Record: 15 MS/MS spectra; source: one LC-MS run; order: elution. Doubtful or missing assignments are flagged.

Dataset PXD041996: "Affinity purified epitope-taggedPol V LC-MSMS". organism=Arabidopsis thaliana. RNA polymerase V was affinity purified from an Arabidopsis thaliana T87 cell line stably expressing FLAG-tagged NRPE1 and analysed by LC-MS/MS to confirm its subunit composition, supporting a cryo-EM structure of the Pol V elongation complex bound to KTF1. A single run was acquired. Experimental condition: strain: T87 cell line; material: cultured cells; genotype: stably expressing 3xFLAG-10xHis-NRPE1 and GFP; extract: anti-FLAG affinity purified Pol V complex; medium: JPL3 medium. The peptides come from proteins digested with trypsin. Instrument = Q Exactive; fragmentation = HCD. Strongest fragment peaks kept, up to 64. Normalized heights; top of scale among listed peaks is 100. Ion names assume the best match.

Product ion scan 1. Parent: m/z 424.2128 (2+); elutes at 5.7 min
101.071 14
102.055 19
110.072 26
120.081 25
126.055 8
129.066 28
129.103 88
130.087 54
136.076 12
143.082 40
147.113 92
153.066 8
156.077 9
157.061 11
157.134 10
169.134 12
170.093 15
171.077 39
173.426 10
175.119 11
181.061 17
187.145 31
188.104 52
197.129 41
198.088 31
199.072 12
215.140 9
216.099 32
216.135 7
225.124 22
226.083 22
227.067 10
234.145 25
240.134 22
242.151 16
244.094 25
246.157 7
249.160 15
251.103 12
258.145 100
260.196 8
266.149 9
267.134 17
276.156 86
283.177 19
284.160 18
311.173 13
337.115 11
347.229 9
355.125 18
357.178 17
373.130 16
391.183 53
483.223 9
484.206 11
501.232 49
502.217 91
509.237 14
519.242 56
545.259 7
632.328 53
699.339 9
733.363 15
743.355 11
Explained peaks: y1 +K (147.113), y2 +E (276.156), y3 +D (391.183), y4 +Q (519.242), y5 +I (632.328), b2 +NT (216.099), y1-H2O (129.103), y1-NH3 (130.087), y2-H2O (258.145), y4-H2O (501.232), y4-NH3 (502.217), b2-H2O (198.088), b2-NH3 (199.072), b3-H2O (311.173), a2 (188.104), TI-CO internal (187.145), TI-H2O internal (197.129), TI internal (215.140), IQ internal (242.151), QD internal (244.094), IQD internal (357.178), imm(Q) (101.071), imm(E) (102.055)
First choice: NTIQDEK (99%)
Modifications: none; Calculated monoisotopic mass: 846.4083 Da; Share of listed intensity explained: 62%; Order taken from the database: N1-T2

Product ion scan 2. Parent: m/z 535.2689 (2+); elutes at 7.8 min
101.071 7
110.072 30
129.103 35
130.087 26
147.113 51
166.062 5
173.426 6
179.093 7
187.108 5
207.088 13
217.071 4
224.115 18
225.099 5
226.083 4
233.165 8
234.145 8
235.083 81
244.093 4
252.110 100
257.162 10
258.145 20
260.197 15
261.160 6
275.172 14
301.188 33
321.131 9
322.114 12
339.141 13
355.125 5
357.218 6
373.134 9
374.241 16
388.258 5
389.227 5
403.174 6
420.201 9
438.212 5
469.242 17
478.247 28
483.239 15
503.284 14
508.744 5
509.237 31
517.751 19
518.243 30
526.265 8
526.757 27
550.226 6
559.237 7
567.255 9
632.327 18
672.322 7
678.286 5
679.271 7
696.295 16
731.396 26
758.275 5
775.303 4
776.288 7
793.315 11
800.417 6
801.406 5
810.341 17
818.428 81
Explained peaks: y1 +K (147.113), y2 +L (260.197), y3 +N (374.241), y4 +E (503.284), y5 +E (632.327), y6 +V (731.396), y7 +S (818.428), y8^2+ +H (478.247), b2 +NH (252.110), b3 +S (339.141), b4 +V (438.212), b5 +E (567.255), b6 +E (696.295), b7 +N (810.341), y1-H2O (129.103), y1-NH3 (130.087), y3-NH3 (357.218), y7-H2O (800.417), y7-NH3 (801.406), y8-H2O^2+ (469.242), b2-NH3 (235.083), b3-H2O (321.131), b3-NH3 (322.114), b4-H2O (420.201), b5-NH3 (550.226), b6-H2O (678.286), b6-NH3 (679.271), b7-NH3 (793.315), a2 (224.115), prec-H2O^2+ (526.265), prec-NH3^2+ (526.757), SV internal (187.108), HS-H2O internal (207.088), HS internal (225.099), EN-H2O internal (226.083), EN internal (244.093), EEN-H2O internal (355.125), EEN internal (373.134), imm(H) (110.072)
First choice: NHSVEENLK (99%)
Modifications: none; Calculated monoisotopic mass: 1068.5200 Da; Share of listed intensity explained: 74%; Order taken from the database: none

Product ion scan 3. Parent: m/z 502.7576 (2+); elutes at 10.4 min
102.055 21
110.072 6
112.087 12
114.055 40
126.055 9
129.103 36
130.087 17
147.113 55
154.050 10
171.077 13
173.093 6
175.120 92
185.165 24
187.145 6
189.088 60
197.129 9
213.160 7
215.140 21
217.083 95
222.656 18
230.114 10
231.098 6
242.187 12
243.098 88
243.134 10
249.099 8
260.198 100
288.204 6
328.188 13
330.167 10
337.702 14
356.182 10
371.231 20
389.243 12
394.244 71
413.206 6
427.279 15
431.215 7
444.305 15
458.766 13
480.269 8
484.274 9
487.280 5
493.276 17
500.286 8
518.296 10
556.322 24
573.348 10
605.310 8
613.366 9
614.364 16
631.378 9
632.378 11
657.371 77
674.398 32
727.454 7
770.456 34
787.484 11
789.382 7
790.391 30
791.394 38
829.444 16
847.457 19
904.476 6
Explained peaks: y1 +K (147.113), y1-H2O (129.103), y1-NH3 (130.087), b2-H2O (249.099), a1 (102.055), imm(H) (110.072)
First choice: EHYLEVSK (45%) or none of these (55%)

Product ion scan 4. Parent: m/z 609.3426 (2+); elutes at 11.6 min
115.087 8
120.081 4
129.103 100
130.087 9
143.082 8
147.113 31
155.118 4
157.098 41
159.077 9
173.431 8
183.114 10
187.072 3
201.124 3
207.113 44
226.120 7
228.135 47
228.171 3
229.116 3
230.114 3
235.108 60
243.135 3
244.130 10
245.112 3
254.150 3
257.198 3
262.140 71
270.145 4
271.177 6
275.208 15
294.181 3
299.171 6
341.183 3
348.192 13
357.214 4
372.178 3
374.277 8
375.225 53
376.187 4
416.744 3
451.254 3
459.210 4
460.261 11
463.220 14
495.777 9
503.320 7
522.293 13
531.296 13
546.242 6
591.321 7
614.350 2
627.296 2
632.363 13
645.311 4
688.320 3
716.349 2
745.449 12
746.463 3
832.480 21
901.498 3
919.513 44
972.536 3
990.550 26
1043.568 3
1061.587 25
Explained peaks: y1 +K (147.113), y2 +K (275.208), y3 +V (374.277), y4 +E (503.320), y5 +E (632.363), y6 +L (745.449), y7 +S (832.480), y7^2+ (416.744), y8 +S (919.513), y8^2+ (460.261), y9 +A (990.550), y9^2+ (495.777), y10 +A (1061.587), y10^2+ (531.296), b2 +GV (157.098), b3 +A (228.135), b4 +A (299.171), y1-NH3 (130.087), y2-H2O (257.198), y5-H2O (614.350), y8-H2O (901.498), y8-H2O^2+ (451.254), y9-H2O (972.536), y10-H2O (1043.568), y10-H2O^2+ (522.293), a2 (129.103), a4 (271.177), AA-CO internal (115.087), AA internal (143.082), AS internal (159.077), SL-H2O internal (183.114), SL internal (201.124), VK internal (228.171), AAS internal (230.114), LE internal (243.135), EVK internal (357.214), LEE internal (372.178), SLEE internal (459.210)
First choice: GVAASSLEEVKK (99%)
Modifications: none; Calculated monoisotopic mass: 1216.6663 Da; Share of listed intensity explained: 61%; Order taken from the database: G1-V2

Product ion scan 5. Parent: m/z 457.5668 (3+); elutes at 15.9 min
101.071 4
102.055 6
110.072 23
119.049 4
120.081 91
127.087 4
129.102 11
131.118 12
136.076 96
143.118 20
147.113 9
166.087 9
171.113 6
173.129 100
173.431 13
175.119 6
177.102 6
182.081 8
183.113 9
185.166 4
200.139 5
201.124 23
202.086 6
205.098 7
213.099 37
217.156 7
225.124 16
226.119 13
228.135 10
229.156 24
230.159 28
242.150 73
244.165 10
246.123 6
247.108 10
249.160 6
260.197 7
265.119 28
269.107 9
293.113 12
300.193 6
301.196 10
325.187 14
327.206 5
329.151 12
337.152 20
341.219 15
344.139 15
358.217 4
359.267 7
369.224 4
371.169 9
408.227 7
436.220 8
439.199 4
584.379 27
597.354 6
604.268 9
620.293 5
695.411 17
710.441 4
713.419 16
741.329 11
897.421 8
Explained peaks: y1 +R (175.119), y5 (604.268), y6 +H (741.329), y6^2+ (371.169), y8 +GV (897.421), b2 +FG (205.098), a2 (177.102), imm(E) (102.055), imm(H) (110.072), imm(F) (120.081)
First choice: FGLGVGVHNEEGR (90%)
Modifications: none; Calculated monoisotopic mass: 1369.6739 Da; Share of listed intensity explained: 17%; Order taken from the database: F1-G2, L3-V5, G6-V7, N9-G12

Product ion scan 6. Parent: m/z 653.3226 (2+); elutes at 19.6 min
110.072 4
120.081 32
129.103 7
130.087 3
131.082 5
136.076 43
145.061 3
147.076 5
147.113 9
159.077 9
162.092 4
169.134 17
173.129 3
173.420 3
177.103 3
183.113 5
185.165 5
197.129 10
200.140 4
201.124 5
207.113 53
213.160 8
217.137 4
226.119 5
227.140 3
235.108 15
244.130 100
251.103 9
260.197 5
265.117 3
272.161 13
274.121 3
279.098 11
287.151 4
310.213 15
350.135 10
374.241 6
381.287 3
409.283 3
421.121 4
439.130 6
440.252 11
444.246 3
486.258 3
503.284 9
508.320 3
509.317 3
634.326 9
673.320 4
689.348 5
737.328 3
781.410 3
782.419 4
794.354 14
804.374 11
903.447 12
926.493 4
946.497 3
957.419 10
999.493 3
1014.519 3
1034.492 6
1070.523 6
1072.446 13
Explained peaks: y1 +K (147.113), y4 +QVE (503.284), y6 +AD (689.348), y7 +D (804.374), y8 +V (903.447), y9 +M (1034.492), b2 +SA (159.077), b3 +L (272.161), y1-H2O (129.103), y1-NH3 (130.087), y4-NH3 (486.258), a2 (131.082)
First choice: SALMVDADQVEK (90%)
Modifications: none; Calculated monoisotopic mass: 1304.6282 Da; Share of listed intensity explained: 15%; Order taken from the database: S1-A2, A7-D8, Q9-E11
Probably mixed in: AYDYC(cam)MENLK/2 at m/z 653.78, with b2 (235.108), y2 (260.197), b3 (350.135), y3 (374.241), y5 (634.326), y6 (794.354), y7 (957.419), y8 (1072.446)

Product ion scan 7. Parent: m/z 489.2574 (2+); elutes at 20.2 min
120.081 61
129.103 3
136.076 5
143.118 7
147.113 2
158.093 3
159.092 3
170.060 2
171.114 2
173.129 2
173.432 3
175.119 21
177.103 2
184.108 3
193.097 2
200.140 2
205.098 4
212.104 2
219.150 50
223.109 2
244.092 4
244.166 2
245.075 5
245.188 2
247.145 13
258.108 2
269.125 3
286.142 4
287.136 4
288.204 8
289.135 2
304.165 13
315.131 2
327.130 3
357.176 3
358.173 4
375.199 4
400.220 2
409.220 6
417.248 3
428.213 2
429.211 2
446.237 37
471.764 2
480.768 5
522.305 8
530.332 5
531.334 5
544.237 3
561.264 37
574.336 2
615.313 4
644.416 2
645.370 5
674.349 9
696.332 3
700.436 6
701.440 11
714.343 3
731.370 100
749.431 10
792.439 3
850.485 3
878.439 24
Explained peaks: y1 +R (175.119), y3 +AE (375.199), y4 +A (446.237), y5 +D (561.264), y7 +GI (731.370), y8 +F (878.439), b2 +VF (247.145), b3 +G (304.165), b4 +I (417.248), b7 +DAA (674.349), y1-NH3 (158.093), y2-NH3 (287.136), y3-NH3 (358.173), y4-NH3 (429.211), y5-NH3 (544.237), y7-NH3 (714.343), a2 (219.150), GI-CO internal (143.118), GI internal (171.114), FG-CO internal (177.103), FG internal (205.098), DAA internal (258.108), GID internal (286.142), GIDA internal (357.176), imm(F) (120.081)
First choice: VFGIDAAER (99%)
Modifications: none; Calculated monoisotopic mass: 976.4978 Da; Share of listed intensity explained: 74%; Order taken from the database: none

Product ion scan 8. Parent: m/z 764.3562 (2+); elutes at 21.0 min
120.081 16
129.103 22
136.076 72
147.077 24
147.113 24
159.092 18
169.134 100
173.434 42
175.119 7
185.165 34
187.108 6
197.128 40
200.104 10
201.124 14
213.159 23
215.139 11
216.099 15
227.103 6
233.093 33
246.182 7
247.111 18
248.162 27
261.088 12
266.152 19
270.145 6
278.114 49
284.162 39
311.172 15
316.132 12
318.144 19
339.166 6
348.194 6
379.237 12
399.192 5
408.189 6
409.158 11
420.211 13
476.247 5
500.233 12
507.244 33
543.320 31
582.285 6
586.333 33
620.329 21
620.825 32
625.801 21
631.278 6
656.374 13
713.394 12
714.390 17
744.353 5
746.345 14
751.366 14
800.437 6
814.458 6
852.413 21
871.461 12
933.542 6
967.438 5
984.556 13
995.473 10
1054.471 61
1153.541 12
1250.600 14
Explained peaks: y1 +K (147.113), y2 +T (248.162), y4 +GD (420.211), y5 +S (507.244), y6 +I (620.329), y7 +M (751.366), y8 +T (852.413), y9 +D (967.438), y10 +S (1054.471), y11 +V (1153.541), y12 +P (1250.600), y12^2+ (625.801), b2 +YN (278.114), y1-H2O (129.103), b2-NH3 (261.088), PVS-H2O internal (266.152), PVS internal (284.162), NPV internal (311.172), PVSDT internal (500.233), PVSDTM internal (631.278), imm(Y) (136.076)
First choice: YNPVSDTMISGDTK (99%)
Modifications: none; Calculated monoisotopic mass: 1526.6923 Da; Share of listed intensity explained: 41%; Order taken from the database: Y1-N2, G11-D12

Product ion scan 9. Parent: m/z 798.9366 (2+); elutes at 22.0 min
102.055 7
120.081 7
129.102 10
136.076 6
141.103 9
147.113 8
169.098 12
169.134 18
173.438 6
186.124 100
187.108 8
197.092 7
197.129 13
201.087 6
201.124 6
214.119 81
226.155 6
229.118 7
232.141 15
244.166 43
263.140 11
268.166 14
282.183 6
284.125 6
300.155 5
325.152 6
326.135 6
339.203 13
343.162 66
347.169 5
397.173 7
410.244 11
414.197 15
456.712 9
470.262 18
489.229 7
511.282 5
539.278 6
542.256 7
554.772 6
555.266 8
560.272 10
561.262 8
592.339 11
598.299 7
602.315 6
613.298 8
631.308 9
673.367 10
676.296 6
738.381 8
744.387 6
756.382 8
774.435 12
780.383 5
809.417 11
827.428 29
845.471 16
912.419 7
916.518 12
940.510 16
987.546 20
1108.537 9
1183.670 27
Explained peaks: y1 +K (147.113), y2 +P (244.166), y8 (774.435), y9 +A (845.471), y10 +A (916.518), y11 +A (987.546), y13 +PV (1183.670), y13^2+ (592.339), b2 +NV (214.119), b3 +E (343.162), b4 +A (414.197), y1-H2O (129.102), y2-H2O (226.155), b2-NH3 (197.092), b3-H2O (325.152), b3-NH3 (326.135), b4-NH3 (397.173), a2 (186.124), AP-CO internal (141.103), AP internal (169.098), PV-CO internal (169.134), PV internal (197.129), EA internal (201.087), VE-CO internal (201.124), VE internal (229.118), APV internal (268.166), AIP internal (282.183), VEA internal (300.155), APVA internal (339.203), PVAAA internal (410.244), imm(E) (102.055)
First choice: NVEAPVAAATSSAAIPK (99%)
Modifications: none; Calculated monoisotopic mass: 1595.8519 Da; Share of listed intensity explained: 66%; Order taken from the database: N1-V2, P5-V6, T10-I15

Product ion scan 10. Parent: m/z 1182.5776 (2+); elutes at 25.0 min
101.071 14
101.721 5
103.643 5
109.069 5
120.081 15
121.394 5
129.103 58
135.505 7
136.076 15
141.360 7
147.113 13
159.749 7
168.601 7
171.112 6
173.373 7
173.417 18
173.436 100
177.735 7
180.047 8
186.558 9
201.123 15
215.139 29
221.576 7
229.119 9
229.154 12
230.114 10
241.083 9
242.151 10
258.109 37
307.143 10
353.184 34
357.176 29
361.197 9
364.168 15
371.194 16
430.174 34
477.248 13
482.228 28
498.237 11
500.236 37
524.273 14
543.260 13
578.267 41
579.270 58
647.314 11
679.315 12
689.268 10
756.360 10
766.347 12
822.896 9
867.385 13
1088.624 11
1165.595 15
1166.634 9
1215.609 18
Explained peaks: y1 +K (147.113), y2 +C(cam) (307.143), y3 +G (364.168), y4 +L (477.248), y6 +SD (679.315), y7 +S (766.347), y8 +T (867.385), b3 +ELQ (371.194), b4 +E (500.236), b5 +F (647.314), y1-H2O (129.103), b3-H2O (353.184), b4-H2O (482.228), a2 (215.139), imm(Q) (101.071), imm(F) (120.081)
First choice: ELQEFKPASDAPAITSSDLGC(cam)K (90%)
Modifications: carbamidomethylation on C21; Calculated monoisotopic mass: 2363.1315 Da; Share of listed intensity explained: 35%; Order taken from the database: E1-Q3, K6-I14, S17-D18

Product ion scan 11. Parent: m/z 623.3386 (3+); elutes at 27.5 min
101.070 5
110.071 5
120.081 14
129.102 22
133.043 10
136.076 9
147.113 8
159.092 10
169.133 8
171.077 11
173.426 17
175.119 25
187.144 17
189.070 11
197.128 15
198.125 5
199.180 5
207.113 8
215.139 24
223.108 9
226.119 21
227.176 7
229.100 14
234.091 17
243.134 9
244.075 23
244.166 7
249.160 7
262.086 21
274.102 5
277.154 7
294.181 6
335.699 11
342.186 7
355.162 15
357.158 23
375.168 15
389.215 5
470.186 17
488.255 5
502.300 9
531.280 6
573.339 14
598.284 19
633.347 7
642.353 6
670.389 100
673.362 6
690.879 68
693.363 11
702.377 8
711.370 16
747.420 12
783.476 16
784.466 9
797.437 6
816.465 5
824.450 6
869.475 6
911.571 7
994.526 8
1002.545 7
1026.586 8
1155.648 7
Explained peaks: y1 +R (175.119), y3 +VD (389.215), y4 +I (502.300), y5 +A (573.339), y6 +P (670.389), y6^2+ (335.699), y7 +I (783.476), y8 +K (911.571), y9 +D (1026.586), y10 +E (1155.648), y11^2+ +Q (642.353), y12^2+ +P (690.879), y13^2+ +L (747.420), b2 +C(cam)T (262.086), b3 +I (375.168), b4 +L (488.255), y11-H2O^2+ (633.347), b2-H2O (244.075), b3-H2O (357.158), a1 (133.043), a2 (234.091), TI-CO internal (187.144), TI-H2O internal (197.128), PQ-CO internal (198.125), IL-CO internal (199.180), TI internal (215.139), PQ internal (226.119), IL internal (227.176), PQE internal (355.162), PQED internal (470.186), PQEDK internal (598.284), PQEDKI internal (711.370), imm(Q) (101.070)
First choice: C(cam)TILPQEDKIPAIVDR (99%)
Modifications: carbamidomethylation on C1; Calculated monoisotopic mass: 1866.9873 Da; Share of listed intensity explained: 68%; Order taken from the database: C1-T2, V14-D15

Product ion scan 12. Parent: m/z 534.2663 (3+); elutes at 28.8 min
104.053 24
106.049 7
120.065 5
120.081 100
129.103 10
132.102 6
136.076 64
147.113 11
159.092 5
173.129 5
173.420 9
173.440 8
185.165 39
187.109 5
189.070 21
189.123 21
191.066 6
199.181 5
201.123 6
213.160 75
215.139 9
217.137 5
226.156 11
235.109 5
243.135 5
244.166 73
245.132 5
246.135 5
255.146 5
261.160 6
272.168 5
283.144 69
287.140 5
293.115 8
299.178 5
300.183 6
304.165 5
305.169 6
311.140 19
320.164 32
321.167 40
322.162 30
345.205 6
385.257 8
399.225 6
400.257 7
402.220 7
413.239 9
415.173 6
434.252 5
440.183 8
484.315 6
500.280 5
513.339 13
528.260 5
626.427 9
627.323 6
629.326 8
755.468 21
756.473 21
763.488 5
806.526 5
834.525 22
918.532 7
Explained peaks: y2 +PR (272.168), y3 +I (385.257), y4 +D (500.280), y5 +E (629.326), b3 +HNY (415.173), b4 +L (528.260), b5 +V (627.323), y2-NH3 (255.146), imm(M) (104.053), imm(Y) (136.076)
First choice: HNYLVMDVEDIPR (90%)
Modifications: none; Calculated monoisotopic mass: 1599.7715 Da; Share of listed intensity explained: 14%; Order taken from the database: H1-Y3, M6-V8, P12-R13
Probably mixed in: FYEILGVPK/2 at m/z 533.30, with y1 (147.113), y2 (244.166), b2 (311.140), y4 (400.257), b3 (440.183), y5 (513.339), y6 (626.427), y7 (755.468), y8 (918.532)

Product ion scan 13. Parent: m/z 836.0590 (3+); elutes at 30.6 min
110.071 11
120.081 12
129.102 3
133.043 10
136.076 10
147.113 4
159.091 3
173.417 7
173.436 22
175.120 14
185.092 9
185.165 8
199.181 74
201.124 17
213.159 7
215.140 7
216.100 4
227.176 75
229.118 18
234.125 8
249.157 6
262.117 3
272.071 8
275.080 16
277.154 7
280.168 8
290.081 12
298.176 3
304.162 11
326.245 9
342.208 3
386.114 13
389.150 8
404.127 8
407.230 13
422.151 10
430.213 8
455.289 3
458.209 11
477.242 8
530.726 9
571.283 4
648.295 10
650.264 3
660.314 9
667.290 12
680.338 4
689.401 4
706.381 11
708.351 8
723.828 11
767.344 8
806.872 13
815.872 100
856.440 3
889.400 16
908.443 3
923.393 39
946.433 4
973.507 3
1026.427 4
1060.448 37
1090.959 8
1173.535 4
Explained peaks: y1 +R (175.120), y2 +E (304.162), y5 +SQE (648.295), y8 +SGM (923.393), y9 +H (1060.448), y9^2+ (530.726), y10 +I (1173.535), y11^2+ +C(cam) (667.290), y12^2+ +I (723.828), y13^2+ +S (767.344), y14^2+ +P (815.872), y15^2+ +F (889.400), y16^2+ +N (946.433), y18^2+ +EC(cam) (1090.959), b2 +LL (227.176), b3 +V (326.245), b4 +E (455.289), y14-H2O^2+ (806.872), a2 (199.181), PS internal (185.092), LV-CO internal (185.165), SI internal (201.124), LV internal (213.159), SQ internal (216.100), VE internal (229.118), NF-CO internal (234.125), NF internal (262.117), EC(cam)-H2O internal (272.071), C(cam)N internal (275.080), PSI-H2O internal (280.168), EC(cam) internal (290.081), PSI internal (298.176), EC(cam)N-H2O internal (386.114), VEC(cam) internal (389.150), EC(cam)N internal (404.127), C(cam)NF internal (422.151), PSIC(cam) internal (458.209), PSIC(cam)IH internal (708.351), imm(H) (110.071), imm(F) (120.081), imm(C(cam)) (133.043)
First choice: LLVEC(cam)NFPSIC(cam)IHSGMSQEER (99%)
Modifications: carbamidomethylation on C5 and carbamidomethylation on C11; Calculated monoisotopic mass: 2505.1451 Da; Share of listed intensity explained: 82%; Order taken from the database: S14-M16, S17-E19

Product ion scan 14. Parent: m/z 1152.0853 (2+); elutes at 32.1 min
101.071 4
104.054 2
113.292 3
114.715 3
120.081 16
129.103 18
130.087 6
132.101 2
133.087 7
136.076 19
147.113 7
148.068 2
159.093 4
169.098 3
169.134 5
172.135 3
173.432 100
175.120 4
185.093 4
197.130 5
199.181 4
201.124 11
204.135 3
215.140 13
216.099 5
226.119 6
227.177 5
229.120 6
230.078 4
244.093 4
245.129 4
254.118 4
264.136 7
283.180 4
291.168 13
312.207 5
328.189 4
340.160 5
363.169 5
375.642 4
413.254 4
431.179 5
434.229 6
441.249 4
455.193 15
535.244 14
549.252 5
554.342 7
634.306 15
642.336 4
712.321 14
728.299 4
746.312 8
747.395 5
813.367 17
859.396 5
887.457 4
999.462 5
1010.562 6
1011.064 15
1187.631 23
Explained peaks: y1 +K (147.113), y2 +G (204.135), y3 +S (291.168), y5 +DE (535.244), y6 +V (634.306), y7 +I (747.395), y11 (1187.631), b7 (712.321), y1-H2O (129.103), y1-NH3 (130.087), PGA internal (226.119), IVD internal (328.189), PGAN internal (340.160), VDES internal (431.179), PPFV internal (441.249), PGAND internal (455.193), imm(Q) (101.071), imm(F) (120.081), imm(Y) (136.076)
First choice: KEPGANDQYLPPFVIVDESGK (90%)
Modifications: none; Calculated monoisotopic mass: 2302.1481 Da; Share of listed intensity explained: 38%; Order taken from the database: K1-D7, Q8-L10, P11-V14, D17-E18

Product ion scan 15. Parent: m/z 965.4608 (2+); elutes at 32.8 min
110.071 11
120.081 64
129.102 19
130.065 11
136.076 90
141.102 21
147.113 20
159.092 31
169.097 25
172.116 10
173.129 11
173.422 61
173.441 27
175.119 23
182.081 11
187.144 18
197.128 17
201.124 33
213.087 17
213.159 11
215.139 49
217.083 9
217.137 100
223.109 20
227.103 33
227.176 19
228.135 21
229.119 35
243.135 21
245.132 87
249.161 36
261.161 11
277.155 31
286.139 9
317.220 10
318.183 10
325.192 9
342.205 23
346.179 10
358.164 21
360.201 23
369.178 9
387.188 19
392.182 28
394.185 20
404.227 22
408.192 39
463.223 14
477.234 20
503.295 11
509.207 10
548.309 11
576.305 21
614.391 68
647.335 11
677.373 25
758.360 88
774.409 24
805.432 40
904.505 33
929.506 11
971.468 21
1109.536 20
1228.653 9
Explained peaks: y1 +K (147.113), y3 +GL (317.220), y6 +PSL (614.391), y7 +C(cam) (774.409), y10 +GDY (1109.536), b2 +MI (245.132), b3 +Y (408.192), y1-H2O (129.102), a2 (217.137), LGD internal (286.139), imm(Y) (136.076)
First choice: MIYLGDGAGDYC(cam)PSLGLK (90%)
Modifications: carbamidomethylation on C12; Calculated monoisotopic mass: 1928.9012 Da; Share of listed intensity explained: 29%; Order taken from the database: M1-I2, L4-A8, G9-Y11, P13-L15, G16-L17